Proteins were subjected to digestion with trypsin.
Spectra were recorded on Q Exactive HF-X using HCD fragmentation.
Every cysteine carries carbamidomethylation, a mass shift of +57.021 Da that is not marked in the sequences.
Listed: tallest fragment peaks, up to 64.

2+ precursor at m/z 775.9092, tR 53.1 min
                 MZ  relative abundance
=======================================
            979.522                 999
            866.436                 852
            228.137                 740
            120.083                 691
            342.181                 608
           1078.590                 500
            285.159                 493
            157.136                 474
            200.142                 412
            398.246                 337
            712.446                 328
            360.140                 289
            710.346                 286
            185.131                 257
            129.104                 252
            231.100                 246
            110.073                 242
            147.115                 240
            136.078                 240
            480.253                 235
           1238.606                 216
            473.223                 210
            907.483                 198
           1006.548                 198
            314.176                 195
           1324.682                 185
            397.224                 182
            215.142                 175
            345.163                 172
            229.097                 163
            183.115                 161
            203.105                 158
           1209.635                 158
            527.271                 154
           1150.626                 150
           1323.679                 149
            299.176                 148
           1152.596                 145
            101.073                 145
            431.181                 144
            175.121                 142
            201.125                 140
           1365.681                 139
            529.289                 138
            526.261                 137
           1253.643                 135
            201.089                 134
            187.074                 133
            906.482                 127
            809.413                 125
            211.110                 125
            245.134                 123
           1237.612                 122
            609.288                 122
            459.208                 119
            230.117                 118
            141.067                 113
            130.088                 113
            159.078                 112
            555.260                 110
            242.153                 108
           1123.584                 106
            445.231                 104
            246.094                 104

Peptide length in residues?
A total of 14 residues.

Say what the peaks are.
120.08	Imm-F
129.10	y1-H2O
130.09	y1-NH3
147.12	y1
159.08	internal EG-CO
183.12	internal VT-H2O
187.07	internal EG
200.14	a2
201.13	internal VT
203.11	internal TE-CO
211.11	b2-NH3
228.14	b2
229.10	internal NN
231.10	internal TE
246.09	internal NM
342.18	b3
345.16	internal NMV
360.14	internal NNM
445.23	a4
459.21	internal NNMV
473.22	b4
480.25	y4
710.35	y6
809.41	y7
866.44	y8
979.52	y9
1078.59	y10
1209.64	y11
1323.68	y12
1324.68	y12 13C

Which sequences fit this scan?
* LNNMVIGVTEGFEK (confidence 99%)

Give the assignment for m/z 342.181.
m/z 342.181: b3, the first 3 residues (LNN), charge 1+.

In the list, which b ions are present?
b2, b3 and b4.

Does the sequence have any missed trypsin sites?
Count: 0.

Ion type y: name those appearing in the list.
y1, y4, y6, y7, y8, y9, y10, y11 and y12.